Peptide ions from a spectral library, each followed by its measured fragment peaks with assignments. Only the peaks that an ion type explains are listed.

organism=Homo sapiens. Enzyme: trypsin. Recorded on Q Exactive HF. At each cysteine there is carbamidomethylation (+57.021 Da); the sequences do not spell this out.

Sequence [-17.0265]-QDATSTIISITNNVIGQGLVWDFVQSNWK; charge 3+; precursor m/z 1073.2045
159.091 = 72 <imm. W>
201.123 = 63 <IS internal>
216.096 = 52 <TN internal>
229.091 = 54 <NN internal>
243.107 = 41 <GQG internal>
333.190 = 59 <y2>
371.152 = 67 <a4>
381.140 = 143 <b4-18>
399.148 = 1000 <b4>
429.208 = 86 <TNNV internal>
447.230 = 52 <y3>
468.169 = 72 <b5-18>
534.263 = 218 <y4>
569.216 = 413 <b6-18>
662.321 = 232 <y5>
682.299 = 691 <b7-18>
700.312 = 84 <b7>
761.381 = 140 <y6>
813.389 = 70 <b8>
908.455 = 188 <y7>
1023.480 = 317 <y8>
1209.564 = 517 <y9>
1308.624 = 318 <y10>
1478.748 = 189 <y12>
1663.803 = 325 <y14>
1776.908 = 220 <y15>
Chance of being right: 0.90